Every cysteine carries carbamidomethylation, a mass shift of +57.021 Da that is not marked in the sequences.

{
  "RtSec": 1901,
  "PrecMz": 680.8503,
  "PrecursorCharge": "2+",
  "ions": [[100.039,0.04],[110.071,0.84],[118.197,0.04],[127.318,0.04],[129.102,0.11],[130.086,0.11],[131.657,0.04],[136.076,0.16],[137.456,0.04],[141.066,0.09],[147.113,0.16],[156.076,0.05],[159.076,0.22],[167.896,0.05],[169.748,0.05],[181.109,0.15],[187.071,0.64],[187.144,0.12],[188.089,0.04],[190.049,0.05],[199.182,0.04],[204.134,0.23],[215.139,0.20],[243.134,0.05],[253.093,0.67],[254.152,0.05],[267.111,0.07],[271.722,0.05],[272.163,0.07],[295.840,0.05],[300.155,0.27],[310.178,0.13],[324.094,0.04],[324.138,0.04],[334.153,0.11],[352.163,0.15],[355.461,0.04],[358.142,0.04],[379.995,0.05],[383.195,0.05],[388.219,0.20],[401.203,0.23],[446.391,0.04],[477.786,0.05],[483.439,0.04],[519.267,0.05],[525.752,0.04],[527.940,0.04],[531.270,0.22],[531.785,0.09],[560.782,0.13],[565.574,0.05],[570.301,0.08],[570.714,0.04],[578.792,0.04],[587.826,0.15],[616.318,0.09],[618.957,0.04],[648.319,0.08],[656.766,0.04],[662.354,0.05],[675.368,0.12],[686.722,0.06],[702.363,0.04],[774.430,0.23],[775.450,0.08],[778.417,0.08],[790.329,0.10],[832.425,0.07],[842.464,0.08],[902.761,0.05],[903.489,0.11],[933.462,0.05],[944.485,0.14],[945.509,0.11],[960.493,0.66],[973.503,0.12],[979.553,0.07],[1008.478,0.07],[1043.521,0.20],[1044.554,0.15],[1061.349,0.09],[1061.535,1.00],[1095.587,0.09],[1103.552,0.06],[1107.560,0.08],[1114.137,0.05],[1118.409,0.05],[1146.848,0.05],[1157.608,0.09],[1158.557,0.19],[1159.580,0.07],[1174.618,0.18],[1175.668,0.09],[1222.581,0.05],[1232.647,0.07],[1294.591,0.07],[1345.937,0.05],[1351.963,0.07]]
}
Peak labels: 147.113 y1+ | 204.134 y2+ | 388.219 y4+ | 675.368 y6+ | 774.430 y7+ | 960.493 y9+ | 1061.535 y10+ | 531.270 y10++ | 1174.618 y11+ | 187.071 b2+ | 300.155 b3+ | 401.203 b4+ | 129.102 y1-H2O+ | 130.086 y1-NH3+ | 1043.521 y10-H2O+ | 1157.608 y11-NH3+ | 383.195 b4-H2O+ | 159.076 a2+ | 272.163 a3+ | 187.144 int LT-CO | 215.139 int LT | 243.134 int EL
Proposed sequence: GELTGEVRMPSGK
Confidence: 0.50
Other contenders: GEITGEVRMPSGK (prob. 0.50)
Leucine and isoleucine cannot be told apart here.
Neutral mass: 1359.686 Da

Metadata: Species: Homo sapiens. Protease used: trypsin. Tandem mass spectra were obtained by HCD.